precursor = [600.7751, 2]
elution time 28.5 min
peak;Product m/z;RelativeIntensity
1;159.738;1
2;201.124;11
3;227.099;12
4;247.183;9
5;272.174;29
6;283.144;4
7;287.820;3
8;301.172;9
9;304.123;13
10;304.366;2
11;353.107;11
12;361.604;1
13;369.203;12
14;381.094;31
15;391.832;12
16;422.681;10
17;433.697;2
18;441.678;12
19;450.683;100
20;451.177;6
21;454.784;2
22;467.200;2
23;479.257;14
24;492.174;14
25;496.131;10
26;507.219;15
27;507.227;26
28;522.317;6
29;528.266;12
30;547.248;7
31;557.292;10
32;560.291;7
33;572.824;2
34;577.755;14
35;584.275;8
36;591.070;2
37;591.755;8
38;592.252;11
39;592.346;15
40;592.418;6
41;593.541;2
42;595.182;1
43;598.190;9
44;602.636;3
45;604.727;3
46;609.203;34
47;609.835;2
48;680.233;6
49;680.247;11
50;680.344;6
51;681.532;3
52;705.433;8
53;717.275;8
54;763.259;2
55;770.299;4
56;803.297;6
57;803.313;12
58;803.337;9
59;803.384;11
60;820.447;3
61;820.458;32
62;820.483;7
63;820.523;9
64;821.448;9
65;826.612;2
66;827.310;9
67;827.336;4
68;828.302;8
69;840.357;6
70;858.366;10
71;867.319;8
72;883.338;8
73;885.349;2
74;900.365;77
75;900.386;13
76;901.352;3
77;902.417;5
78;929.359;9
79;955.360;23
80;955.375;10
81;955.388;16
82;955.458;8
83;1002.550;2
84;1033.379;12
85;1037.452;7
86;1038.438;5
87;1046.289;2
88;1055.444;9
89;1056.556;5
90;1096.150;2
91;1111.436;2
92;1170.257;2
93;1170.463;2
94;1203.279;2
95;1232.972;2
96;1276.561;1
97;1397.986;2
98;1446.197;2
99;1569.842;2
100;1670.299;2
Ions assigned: 592.346 (y5), 705.433 (y6), 820.458 (y7), 479.257 (y8^2), 381.094 (b2), 496.131 (b3), 609.203 (b4), 680.247 (b5), 827.310 (b6), 955.375 (b7), 353.107 (a2), 592.252 (prec-NH3^2)
Call: Y(ph)HDLAFQVK (very high)
Molecular formula: C53H78N13O17P
Calculated monoisotopic mass: 1199.5376 Da
Mass error: -1.6 ppm
Intensity explained: 20%
Bond coverage: 7 of 8
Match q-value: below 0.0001
Protein match: Protein capicua homolog (CIC, Q96RK0)
Residues: 1158-1166
Taxon: Homo sapiens
Measured neutral mass: 1199.536 Da
Order taken from the database: V8-K9

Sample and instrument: The sample was obtained from Homo sapiens. Recorded for this sample: strain: HEK293T; material: cell lysate; extract: TiO2 phosphopeptide enrichment. Peptides were generated by digestion with trypsin.